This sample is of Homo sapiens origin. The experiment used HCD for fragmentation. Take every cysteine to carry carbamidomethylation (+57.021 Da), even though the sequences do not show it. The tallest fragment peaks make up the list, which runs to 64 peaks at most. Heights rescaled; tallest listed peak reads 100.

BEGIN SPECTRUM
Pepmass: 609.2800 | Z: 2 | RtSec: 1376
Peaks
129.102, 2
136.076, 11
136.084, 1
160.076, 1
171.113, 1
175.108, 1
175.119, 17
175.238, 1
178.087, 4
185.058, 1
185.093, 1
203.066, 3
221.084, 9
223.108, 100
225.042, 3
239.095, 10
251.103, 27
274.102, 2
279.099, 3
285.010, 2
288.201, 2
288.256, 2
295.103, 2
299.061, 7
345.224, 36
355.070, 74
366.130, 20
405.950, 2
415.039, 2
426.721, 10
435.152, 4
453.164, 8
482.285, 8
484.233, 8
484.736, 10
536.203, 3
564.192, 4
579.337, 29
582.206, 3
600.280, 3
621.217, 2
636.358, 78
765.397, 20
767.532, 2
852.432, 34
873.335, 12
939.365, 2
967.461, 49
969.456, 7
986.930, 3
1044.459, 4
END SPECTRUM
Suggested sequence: SYDSEGPHGLR
Confidence: confident
Formula: C51H76N16O19
Theoretical neutral mass: 1216.5473 Da
Intensity explained: 78%
Cleavages seen: 9 of 10
Species: Homo sapiens
Matched peaks: 136.08 is Y immonium | 171.11 is GL internal | 175.12 is y1 | 203.07 is DS internal | 223.11 is a2 | 251.10 is b2 | 274.10 is SEG internal | 279.10 is YD internal | 288.20 is y2 | 345.22 is y3 | 366.13 is b3 | 426.72 is y8 2+ | 435.15 is b4-H2O | 453.16 is b4 | 482.29 is y4 | 484.23 is y9 2+ | 484.74 is y9 2+ isotope | 564.19 is b5-H2O | 579.34 is y5 | 582.21 is b5 | 600.28 is parent-H2O 2+ | 621.22 is b6-H2O | 636.36 is y6 | 765.40 is y7 | 852.43 is y8 | 873.34 is b8 | 967.46 is y9